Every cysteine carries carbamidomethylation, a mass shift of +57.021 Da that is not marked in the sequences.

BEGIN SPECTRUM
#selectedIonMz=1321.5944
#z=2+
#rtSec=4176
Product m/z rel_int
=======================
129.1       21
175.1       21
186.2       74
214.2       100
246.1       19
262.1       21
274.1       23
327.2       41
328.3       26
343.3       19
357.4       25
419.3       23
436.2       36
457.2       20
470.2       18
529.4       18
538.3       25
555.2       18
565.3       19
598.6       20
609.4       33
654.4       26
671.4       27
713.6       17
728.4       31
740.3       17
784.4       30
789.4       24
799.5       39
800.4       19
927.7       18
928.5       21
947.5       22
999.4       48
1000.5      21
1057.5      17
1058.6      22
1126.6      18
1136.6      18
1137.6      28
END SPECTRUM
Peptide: NVLCTSNPYESQLHAEAYEW[+31.9898]AK (40%)
Ion assignments: y1-18 at 129.1; a2 at 186.2; b2 at 214.2; b3 at 327.2; y3-17 at 419.3; y3 at 436.2; b4-17 at 470.2; y4 at 565.3; y5 at 728.4; b7 at 789.4; y6 at 799.5; y6+i at 800.4; y15^2 at 927.7; y7 at 928.5; y8 at 999.4; y8+i at 1000.5; y9 at 1136.6

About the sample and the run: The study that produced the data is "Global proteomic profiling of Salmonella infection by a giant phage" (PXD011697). The sample material stems from Salmonella phage SPN3US. Sample conditions: material: cells; medium: M9CA medium with glucose. Enzyme used for proteolysis: trypsin. Acquisition was done on Orbitrap Fusion Lumos. MS2 resolution: low (0.5 m/z tolerance).